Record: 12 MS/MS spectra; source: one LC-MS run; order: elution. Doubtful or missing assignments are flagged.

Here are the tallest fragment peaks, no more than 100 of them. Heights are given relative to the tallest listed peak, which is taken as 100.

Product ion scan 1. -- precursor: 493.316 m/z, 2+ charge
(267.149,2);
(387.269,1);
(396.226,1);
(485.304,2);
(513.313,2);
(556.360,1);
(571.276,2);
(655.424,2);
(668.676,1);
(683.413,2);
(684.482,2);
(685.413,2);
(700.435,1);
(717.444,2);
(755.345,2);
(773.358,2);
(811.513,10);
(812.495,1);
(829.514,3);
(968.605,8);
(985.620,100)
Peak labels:
985.620 → p
811.513 → b8
829.514 → y8
655.424 → a7
683.413 → b7
513.313 → b5
812.495 → y8-NH3
Possible identities:
* RLGSVAVKR [90%]
Modifications: none; Backbone bonds with an ion: 4 of 8; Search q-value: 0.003; Protein's organism: Homo sapiens

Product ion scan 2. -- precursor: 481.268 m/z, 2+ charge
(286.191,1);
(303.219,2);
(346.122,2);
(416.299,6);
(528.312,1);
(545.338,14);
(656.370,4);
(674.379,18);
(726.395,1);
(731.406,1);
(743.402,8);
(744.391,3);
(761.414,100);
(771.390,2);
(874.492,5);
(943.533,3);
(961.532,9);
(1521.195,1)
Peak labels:
761.414 → y6
674.379 → y5
545.338 → y4
961.532 → p
743.402 → y6-H2O
416.299 → y3
874.492 → y7
656.370 → y5-H2O
744.391 → y6-NH3
346.122 → internal-SEE
303.219 → y2
528.312 → y4-NH3
286.191 → y2-NH3
Possible identities:
* SLSEEIKR [98%]
Modifications: none; Backbone bonds with an ion: 6 of 7; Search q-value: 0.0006; Protein's organism: Homo sapiens

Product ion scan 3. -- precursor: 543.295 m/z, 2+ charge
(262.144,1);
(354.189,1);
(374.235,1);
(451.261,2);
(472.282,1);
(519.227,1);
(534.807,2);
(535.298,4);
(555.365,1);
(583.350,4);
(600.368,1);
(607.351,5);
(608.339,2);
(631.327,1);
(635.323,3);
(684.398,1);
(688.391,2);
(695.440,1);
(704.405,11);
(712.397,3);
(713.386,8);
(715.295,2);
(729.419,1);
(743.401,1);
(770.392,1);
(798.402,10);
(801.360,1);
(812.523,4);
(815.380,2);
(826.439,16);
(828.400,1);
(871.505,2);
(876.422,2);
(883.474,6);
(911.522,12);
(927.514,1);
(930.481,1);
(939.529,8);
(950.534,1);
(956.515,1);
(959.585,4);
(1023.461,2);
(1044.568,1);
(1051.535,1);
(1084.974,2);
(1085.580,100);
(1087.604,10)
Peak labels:
1085.580 → p
704.405 → y6
607.351 → y5
635.323 → b6
451.261 → y3
354.189 → a3
519.227 → b5-NH3
Possible identities:
* [Gln->pyro-Glu]-QNRPGVYIR [90%]
Modifications: cyclisation to pyroglutamate on the N-terminus; Backbone bonds with an ion: 3 of 8; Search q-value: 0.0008; Protein's organism: Homo sapiens
Probably mixed in: LRAEIENIK, charge 2, m/z 543.32; its peaks: y3 374.235, b5 583.350, b6 712.397, b7 826.439

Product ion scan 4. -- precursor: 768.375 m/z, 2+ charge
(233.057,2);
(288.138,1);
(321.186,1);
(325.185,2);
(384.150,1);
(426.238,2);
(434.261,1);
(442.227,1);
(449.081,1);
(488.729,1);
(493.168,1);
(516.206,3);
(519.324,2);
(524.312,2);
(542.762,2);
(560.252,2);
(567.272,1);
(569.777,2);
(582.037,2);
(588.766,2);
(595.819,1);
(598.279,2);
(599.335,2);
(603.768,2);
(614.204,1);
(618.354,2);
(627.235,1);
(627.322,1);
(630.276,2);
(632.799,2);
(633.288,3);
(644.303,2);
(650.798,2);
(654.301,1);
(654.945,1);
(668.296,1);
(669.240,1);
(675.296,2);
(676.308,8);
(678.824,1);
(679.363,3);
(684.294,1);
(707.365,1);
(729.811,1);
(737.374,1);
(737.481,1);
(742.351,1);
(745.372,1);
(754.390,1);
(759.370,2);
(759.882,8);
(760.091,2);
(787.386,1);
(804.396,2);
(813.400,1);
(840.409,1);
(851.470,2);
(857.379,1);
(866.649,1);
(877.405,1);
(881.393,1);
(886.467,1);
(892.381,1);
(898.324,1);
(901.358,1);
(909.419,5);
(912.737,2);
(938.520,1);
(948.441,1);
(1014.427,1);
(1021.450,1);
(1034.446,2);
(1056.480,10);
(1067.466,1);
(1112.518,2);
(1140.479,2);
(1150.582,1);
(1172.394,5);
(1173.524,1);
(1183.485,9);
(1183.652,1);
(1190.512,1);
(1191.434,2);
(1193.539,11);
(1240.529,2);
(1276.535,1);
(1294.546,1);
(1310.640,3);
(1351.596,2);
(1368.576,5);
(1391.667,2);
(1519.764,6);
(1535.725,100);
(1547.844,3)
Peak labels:
1535.725 → p
1193.539 → y11
1056.480 → y10
676.308 → y13++
909.419 → y9
679.363 → y7
1351.596 → y13
759.370 → p-H2O++
588.766 → y11-NH3++
632.799 → y12++
325.185 → b4-H2O
857.379 → b8
892.381 → y9-NH3
434.261 → y4
1276.535 → b13
627.322 → b6
742.351 → b7
Possible identities:
* AISAHFDDSSASSLK [99%]
Modifications: none; Backbone bonds with an ion: 9 of 14; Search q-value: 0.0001; Protein's organism: Homo sapiens

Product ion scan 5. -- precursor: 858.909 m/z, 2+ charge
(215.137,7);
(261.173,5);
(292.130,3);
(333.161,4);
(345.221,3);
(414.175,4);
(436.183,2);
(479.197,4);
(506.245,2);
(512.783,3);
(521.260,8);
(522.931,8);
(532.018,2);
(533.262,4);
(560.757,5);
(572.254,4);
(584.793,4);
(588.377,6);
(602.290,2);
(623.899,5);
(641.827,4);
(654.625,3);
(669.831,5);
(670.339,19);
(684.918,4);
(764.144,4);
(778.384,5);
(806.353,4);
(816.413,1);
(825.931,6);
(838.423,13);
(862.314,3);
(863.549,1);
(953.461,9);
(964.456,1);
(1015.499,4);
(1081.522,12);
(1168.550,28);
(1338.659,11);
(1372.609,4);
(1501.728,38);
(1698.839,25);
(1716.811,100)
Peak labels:
1716.811 → p
1501.728 → y14
1168.550 → y11
1081.522 → y10
1338.659 → y13
953.461 → y8
778.384 → y15-NH3++
669.831 → y13++
584.793 → y11++
1372.609 → b14
292.130 → internal-AYG
345.221 → y3
436.183 → b5
Possible identities:
* GSAYGLSGADSYKDAVR [90%]
Modifications: none; Backbone bonds with an ion: 7 of 16; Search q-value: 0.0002; Protein's organism: Homo sapiens

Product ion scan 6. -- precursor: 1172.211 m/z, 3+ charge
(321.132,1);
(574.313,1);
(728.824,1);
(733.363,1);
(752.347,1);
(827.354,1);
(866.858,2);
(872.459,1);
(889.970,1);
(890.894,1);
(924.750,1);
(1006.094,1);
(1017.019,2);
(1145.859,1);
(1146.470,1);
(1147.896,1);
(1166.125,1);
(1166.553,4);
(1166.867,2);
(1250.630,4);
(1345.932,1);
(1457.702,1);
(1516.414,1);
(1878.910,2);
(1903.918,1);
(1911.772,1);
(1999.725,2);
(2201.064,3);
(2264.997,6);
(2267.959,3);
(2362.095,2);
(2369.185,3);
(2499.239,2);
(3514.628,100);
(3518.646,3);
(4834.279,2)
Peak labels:
3514.628 → p
2264.997 → b23
1166.553 → p-NH3+++
1250.630 → y13
2201.064 → y24
2369.185 → y26
1017.019 → y22++
2362.095 → b24
1146.470 → b10
1457.702 → y31++
733.363 → y15++
Possible identities:
* DRAEEPM[Oxidation]ATEPAPAGAPGDLGSQPPAAKDPSPSVQG [60%]

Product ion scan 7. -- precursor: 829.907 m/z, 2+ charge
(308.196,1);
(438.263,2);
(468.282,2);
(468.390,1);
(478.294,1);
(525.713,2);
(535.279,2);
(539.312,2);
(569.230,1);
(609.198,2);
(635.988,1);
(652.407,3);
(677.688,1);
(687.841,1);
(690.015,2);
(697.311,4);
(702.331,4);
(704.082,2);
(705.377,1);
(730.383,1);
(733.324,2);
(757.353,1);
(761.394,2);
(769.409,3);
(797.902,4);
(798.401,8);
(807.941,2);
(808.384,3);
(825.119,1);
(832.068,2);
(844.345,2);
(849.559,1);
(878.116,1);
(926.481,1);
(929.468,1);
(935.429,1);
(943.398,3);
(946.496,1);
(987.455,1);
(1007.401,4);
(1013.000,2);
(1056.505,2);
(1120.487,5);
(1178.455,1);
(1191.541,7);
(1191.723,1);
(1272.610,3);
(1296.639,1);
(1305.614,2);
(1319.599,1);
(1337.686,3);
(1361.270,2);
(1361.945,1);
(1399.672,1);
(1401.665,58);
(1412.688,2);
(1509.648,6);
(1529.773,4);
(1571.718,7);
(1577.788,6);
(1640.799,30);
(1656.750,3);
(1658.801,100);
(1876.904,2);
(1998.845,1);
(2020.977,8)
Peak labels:
1658.801 → p
1401.665 → y12
1191.541 → y10
1120.487 → y9
1007.401 → y8
1529.773 → y13
797.902 → p-CH4SO++
697.311 → y6
652.407 → b6
539.312 → b5
468.282 → b4
844.345 → y7
Possible identities:
* EKPLALYM[Oxidation]FSSNDK [99%]
Modifications: oxidation on M8; Backbone bonds with an ion: 7 of 13; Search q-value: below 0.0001; Protein's organism: Homo sapiens

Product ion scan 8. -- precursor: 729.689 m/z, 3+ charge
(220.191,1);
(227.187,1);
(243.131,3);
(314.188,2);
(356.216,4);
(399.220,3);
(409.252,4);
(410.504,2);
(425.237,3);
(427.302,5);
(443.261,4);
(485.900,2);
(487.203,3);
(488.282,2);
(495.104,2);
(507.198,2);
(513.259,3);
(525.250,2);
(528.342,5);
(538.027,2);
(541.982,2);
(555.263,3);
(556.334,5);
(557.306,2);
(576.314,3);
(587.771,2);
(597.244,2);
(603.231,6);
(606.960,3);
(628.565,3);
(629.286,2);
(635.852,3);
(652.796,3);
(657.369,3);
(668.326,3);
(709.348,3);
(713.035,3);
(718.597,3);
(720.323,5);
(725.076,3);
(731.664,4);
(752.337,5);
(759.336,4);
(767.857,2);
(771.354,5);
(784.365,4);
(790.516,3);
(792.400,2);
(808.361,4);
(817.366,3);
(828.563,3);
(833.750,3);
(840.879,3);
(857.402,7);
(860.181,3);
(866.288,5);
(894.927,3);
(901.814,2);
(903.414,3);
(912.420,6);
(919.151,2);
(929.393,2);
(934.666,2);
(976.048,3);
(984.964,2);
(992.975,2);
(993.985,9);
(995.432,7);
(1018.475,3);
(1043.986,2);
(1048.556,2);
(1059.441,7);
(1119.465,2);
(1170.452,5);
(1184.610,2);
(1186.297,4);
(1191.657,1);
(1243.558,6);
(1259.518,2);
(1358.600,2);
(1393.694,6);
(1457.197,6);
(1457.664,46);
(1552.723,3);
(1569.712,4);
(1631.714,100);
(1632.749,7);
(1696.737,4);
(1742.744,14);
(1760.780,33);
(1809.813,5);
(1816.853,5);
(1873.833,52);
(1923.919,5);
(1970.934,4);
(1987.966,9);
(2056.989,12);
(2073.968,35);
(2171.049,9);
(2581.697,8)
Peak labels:
1631.714 → y14
1873.833 → y16
2073.968 → y18
1760.780 → y15
1742.744 → y15-H2O
857.402 → y7
556.334 → b5
528.342 → a5
356.216 → internal-ILE
759.336 → y13-NH3++
652.796 → y11++
709.348 → b13++
894.927 → b16-H2O++
1119.465 → y9
984.964 → y17-H2O++
Possible identities:
* ISILEPETGKDM[Oxidation]SPYEAYK [99%]
Modifications: oxidation on M12; Backbone bonds with an ion: 8 of 18; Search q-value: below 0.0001; Protein's organism: Homo sapiens
Probably mixed in: VDALM[Oxidation]DEINFM[Oxidation]K, charge 2, m/z 729.34; its peaks: y4 555.263, b8 903.414, y8 1059.441, y11 1358.600

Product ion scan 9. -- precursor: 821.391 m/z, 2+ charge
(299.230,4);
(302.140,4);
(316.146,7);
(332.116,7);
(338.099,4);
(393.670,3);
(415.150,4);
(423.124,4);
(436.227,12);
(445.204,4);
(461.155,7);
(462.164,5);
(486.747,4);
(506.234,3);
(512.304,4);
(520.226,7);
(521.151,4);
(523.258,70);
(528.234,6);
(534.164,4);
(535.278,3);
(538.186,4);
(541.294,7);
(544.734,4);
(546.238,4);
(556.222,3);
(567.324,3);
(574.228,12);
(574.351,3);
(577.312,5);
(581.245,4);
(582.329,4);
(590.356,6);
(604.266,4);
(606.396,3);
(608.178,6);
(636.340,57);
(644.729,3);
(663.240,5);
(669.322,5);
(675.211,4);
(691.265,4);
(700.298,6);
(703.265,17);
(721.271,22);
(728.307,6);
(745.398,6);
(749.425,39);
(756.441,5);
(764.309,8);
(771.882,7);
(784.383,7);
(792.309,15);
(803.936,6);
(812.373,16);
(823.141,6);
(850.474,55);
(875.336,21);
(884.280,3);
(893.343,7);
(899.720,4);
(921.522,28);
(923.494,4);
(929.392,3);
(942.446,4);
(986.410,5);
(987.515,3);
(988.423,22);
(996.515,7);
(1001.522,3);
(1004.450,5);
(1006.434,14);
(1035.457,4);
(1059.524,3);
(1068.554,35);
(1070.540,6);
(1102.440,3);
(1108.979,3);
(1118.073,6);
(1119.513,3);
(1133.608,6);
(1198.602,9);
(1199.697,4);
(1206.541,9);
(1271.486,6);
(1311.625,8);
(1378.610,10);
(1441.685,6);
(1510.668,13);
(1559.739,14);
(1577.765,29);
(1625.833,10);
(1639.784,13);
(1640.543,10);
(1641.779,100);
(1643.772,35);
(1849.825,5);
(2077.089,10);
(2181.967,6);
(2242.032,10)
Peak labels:
523.258 → y4
636.340 → y5
850.474 → y7
749.425 → y6
1068.554 → y9
921.522 → y8
988.423 → b9-H2O
721.271 → b6
875.336 → b8-H2O
703.265 → b6-H2O
812.373 → p-H2O++
792.309 → b7
1006.434 → b9
1510.668 → y13-H2O
574.228 → b5
436.227 → y3
1206.541 → b11
764.309 → a7
893.343 → b8
316.146 → b3
1441.685 → y12
728.307 → b7-CH4SO
521.151 → internal-DEEM[Oxidation]
546.238 → a5
556.222 → b5-H2O
1119.513 → b10
506.234 → y4-NH3
Possible identities:
* LSDEEM[Oxidation]ATILSFNR [99%]
Modifications: oxidation on M6; Backbone bonds with an ion: 9 of 13; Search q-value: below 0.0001

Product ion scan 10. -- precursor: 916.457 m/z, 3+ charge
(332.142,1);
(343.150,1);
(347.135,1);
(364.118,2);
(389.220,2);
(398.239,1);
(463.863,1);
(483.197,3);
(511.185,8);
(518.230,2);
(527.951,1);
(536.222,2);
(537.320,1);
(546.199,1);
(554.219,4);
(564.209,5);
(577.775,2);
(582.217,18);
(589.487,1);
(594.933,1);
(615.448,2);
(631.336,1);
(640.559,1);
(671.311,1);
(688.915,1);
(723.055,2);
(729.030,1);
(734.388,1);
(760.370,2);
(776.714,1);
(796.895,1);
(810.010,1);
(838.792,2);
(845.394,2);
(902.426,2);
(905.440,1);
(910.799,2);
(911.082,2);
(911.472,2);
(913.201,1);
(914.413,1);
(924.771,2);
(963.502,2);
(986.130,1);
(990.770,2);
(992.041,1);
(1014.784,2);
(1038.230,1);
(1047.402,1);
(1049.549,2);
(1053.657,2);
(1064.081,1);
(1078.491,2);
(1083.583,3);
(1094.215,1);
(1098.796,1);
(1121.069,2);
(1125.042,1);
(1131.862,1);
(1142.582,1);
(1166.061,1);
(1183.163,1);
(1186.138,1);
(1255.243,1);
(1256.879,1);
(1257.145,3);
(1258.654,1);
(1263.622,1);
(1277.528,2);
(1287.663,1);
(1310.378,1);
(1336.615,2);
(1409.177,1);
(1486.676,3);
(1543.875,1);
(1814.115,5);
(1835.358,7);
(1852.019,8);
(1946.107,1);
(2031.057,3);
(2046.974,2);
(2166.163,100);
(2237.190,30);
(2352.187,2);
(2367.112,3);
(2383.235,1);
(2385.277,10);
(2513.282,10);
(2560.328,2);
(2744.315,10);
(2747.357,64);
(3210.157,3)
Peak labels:
2166.163 → y21
2747.357 → p
2237.190 → y22
582.217 → b5
2513.282 → y24
511.185 → b4
564.209 → b5-H2O
1083.583 → y21++
1257.145 → y24++
1053.657 → y9
364.118 → b3
910.799 → p-NH3+++
Possible identities:
* SM[Oxidation]EFAPSEGAGTQDAAKPLEVLLLEK [60%]

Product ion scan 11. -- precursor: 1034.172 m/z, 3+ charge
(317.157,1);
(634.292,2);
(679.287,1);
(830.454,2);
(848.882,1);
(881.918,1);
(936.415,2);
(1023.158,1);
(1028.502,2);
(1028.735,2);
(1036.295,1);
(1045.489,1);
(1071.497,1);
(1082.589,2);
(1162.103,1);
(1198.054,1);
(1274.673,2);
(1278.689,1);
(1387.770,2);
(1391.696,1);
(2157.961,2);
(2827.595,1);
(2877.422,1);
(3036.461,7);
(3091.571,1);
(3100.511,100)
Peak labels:
3100.511 → p
634.292 → b7
1274.673 → y11
830.454 → y7
1387.770 → y12
1028.502 → p-NH3+++
936.415 → b11
2157.961 → b24
Possible identities:
* APGFGGFGSSAVSGGSTAAM[Oxidation]ITETIIETDKPK [60%]

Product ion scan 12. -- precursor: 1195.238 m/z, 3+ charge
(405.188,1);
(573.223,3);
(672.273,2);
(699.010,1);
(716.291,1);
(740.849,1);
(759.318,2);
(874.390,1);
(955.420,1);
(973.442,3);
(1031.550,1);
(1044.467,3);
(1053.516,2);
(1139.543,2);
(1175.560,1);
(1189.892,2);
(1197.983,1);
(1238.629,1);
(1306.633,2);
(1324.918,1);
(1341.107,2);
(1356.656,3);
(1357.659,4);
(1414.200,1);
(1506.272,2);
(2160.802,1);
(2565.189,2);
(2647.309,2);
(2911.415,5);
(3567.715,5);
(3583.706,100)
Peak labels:
3583.706 → p
1356.656 → y25++
573.223 → b6
973.442 → b10
1044.467 → b11
1053.516 → y19++
1306.633 → b13
1341.107 → b26++
672.273 → b7
1506.272 → y28++
1139.543 → y21++
759.318 → b8
955.420 → b10-H2O
Possible identities:
* GGVDDEVSLTAYVTAALLEM[Oxidation]GKDVDDPM[Oxidation]VSQGLR [90%]
Modifications: oxidation on M20 and oxidation on M28; Backbone bonds with an ion: 9 of 33; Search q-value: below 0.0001; Protein's organism: Homo sapiens

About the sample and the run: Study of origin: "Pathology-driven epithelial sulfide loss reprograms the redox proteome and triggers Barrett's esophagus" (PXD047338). The sample was taken from Homo sapiens. Conditions of this sample: material: esophageal biopsy. The digest was prepared with trypsin. Run on timsTOF Pro 2.